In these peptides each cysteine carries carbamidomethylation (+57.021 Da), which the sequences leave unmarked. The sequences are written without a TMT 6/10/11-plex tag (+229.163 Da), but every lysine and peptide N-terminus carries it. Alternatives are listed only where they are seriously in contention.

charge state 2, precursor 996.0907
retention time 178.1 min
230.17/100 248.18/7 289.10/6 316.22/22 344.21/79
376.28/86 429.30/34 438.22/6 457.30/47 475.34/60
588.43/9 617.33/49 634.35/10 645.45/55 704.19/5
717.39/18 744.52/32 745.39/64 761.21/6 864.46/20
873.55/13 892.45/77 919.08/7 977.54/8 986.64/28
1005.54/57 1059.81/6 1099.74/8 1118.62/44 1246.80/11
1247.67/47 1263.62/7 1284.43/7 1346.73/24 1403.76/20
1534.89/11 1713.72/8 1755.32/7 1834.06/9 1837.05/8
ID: NICQFLLEVGIVK, 99%
Precursor error: -1.1 ppm
Share of listed intensity explained: 92%
Taxon: Homo sapiens
What each peak is: 230.17 (cleaved tag), 289.10 (internal CQ), 316.22 (a1), 344.21 (b1), 376.28 (y1), 429.30 (a2), 457.30 (b2), 475.34 (y2), 588.43 (y3), 617.33 (b3), 645.45 (y4), 717.39 (a4), 744.52 (y5), 745.39 (b4), 864.46 (a5), 873.55 (y6), 892.45 (b5), 977.54 (a6), 986.64 (y7), 1005.54 (b6), 1099.74 (y8), 1118.62 (b7), 1246.80 (y9), 1247.67 (b8), 1346.73 (b9), 1403.76 (b10), 1534.89 (y11)

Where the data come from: Sample origin: Homo sapiens. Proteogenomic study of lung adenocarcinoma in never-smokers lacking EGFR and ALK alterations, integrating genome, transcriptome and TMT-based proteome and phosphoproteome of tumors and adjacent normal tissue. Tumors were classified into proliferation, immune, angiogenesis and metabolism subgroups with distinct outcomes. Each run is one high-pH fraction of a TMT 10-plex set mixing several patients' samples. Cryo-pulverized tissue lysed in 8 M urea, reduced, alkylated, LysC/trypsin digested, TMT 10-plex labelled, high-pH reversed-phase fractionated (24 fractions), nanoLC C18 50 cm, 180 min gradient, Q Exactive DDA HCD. The sample: material: lung tissue; clinical group: never-smoker lung adenocarcinoma without EGFR or ALK alteration; extract: tryptic peptides, high-pH reversed-phase fraction, global proteome; fraction: 3. Cleavage enzyme: trypsin. Acquisition details: instrument Q Exactive, fragmentation HCD.